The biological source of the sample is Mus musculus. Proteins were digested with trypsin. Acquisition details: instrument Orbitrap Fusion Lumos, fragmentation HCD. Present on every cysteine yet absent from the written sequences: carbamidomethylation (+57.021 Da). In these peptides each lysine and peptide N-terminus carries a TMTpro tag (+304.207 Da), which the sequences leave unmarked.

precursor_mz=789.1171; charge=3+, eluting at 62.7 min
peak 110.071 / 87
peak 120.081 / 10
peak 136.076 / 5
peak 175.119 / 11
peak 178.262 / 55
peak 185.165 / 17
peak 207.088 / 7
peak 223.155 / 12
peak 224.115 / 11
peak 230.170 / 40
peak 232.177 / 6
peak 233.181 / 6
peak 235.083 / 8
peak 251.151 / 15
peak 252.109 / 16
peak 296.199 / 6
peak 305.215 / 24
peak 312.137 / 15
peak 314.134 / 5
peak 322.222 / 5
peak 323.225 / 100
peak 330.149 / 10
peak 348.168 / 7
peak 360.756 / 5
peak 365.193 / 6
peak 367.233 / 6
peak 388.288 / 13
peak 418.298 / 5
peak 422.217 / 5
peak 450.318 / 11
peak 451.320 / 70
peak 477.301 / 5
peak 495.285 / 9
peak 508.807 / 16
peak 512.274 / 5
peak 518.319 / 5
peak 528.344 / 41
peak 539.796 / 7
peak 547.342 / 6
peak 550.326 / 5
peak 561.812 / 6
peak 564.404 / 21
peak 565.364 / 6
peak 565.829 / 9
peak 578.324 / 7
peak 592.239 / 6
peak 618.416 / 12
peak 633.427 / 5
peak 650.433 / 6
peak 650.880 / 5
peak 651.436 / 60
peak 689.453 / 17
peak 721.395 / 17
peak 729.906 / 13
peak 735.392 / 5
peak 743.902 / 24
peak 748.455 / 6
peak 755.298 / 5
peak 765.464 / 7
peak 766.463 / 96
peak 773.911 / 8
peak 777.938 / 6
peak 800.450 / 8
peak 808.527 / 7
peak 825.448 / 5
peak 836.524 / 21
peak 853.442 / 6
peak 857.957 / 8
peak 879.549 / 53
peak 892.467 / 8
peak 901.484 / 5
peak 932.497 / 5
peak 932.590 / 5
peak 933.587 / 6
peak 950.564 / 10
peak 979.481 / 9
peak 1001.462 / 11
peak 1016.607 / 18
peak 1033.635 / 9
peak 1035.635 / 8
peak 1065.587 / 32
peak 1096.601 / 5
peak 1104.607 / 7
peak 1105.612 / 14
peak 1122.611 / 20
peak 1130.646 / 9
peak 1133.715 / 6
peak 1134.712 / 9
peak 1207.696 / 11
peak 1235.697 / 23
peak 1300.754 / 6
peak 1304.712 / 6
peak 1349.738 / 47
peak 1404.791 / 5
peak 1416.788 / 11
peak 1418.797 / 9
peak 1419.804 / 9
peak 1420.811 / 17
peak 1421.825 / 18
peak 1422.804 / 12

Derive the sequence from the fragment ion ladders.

The precursor at m/z 789.1171 with charge 3+ has a neutral mass of 2364.329 Da.

y-ion ladder, read starting at the C-terminus, from H2O plus a proton (19.018):
y1 451.320: +432.302 = K(+304.21)
y2 564.404: +113.084 = L/I
y3 651.436: +87.032 = S
y4 766.463: +115.027 = D
y5 879.549: +113.086 = L/I
y6 1016.607: +137.058 = H
y7 1130.646: +114.039 = N
y9 1300.754: +170.108 = possibly A + V, or G + L/I (order not shown)
The last y ion falls 1064.58 short of MH+, which corresponds to a gap, left open

b fragments, read from the N-terminus, starting with one proton (1.007):
b 618.416: +617.409 = a gap, left open
b 689.453: +71.037 = A
b 836.524: +147.071 = F
b 950.564: +114.040 = N
b 1065.587: +115.023 = D
b 1122.611: +57.024 = G
b 1235.697: +113.086 = L/I
b 1349.738: +114.041 = N

That gives {617.409}AFNDGLNHLDSLK; these steps do not settle the rest. L = Leu or Ile.

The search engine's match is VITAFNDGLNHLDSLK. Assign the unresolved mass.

(+304.21)-VIT accounts for the 617.409 gap (calc. 617.407).
Whole peptide: calculated 2364.330 Da, measured 2364.329.

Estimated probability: 99%
Matched peaks:
451.320 → y1
564.404 → y2
651.436 → y3
766.463 → y4
879.549 → y5
1016.607 → y6
508.807 → y6++
1130.646 → y7
565.829 → y7++
1300.754 → y9
650.880 → y9++
618.416 → b3
689.453 → b4
836.524 → b5
950.564 → b6
1065.587 → b7
1122.611 → b8
1235.697 → b9
1349.738 → b10
743.902 → b11++
800.450 → b12++
857.957 → b13++
633.427 → y3-H2O
748.455 → y4-H2O
1104.607 → b8-H2O
735.392 → b11-NH3++
892.467 → b14-H2O++
808.527 → a5
1207.696 → a9
223.155 → internal-HL-CO
224.115 → internal-NH-CO
251.151 → internal-HL
252.109 → internal-NH
365.193 → internal-LNH
422.217 → internal-GLNH
110.071 → immonium H
120.081 → immonium F
305.215 → whole tag